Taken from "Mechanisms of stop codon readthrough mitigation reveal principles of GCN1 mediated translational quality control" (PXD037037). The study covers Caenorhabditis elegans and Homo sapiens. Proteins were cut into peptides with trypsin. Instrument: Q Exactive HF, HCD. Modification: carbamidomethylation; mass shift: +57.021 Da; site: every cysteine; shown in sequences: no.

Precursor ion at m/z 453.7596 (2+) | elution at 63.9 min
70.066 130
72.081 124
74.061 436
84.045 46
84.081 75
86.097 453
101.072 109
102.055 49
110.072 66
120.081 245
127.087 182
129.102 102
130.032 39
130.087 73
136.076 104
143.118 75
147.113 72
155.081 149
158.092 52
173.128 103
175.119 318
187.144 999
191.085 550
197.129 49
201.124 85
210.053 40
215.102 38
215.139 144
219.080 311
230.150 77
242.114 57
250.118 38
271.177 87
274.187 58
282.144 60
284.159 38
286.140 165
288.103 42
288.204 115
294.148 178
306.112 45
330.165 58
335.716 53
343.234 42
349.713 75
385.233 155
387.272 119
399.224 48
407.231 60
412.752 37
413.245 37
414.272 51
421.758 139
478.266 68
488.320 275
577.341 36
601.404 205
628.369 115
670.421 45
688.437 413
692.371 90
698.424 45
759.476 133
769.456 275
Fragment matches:
* 72.081 = imm(V)
* 74.061 = imm(T)
* 86.097 = imm(L/I)
* 155.081 = b(2)-CH4SO+
* 158.092 = y(1)-NH3+
* 175.119 = y(1)+
* 191.085 = a(2)+
* 219.080 = b(2)+
* 242.114 = b(3)-CH4SO+
* 271.177 = y(2)-NH3+
* 288.103 = b(3)-H2O+
* 288.204 = y(2)+
* 306.112 = b(3)+
* 335.716 = y(6)-H2O++
* 387.272 = y(3)+
* 421.758 = precursor-CH4SO++
* 488.320 = y(4)+
* 601.404 = y(5)+
* 670.421 = y(6)-H2O+
* 688.437 = y(6)+
* 759.476 = y(7)+
Suggested sequence: M(+15.99)ASLTVIR
Match confidence: near certain, 99%
Competing matches: none found
Mods: oxidation on M1
Precursor error: +4.6 ppm
Protein: VWFA domain-containing protein (CELE_T19D12.4, O76836)
Protein's organism: Caenorhabditis elegans
Order not fixed by the main ion series: none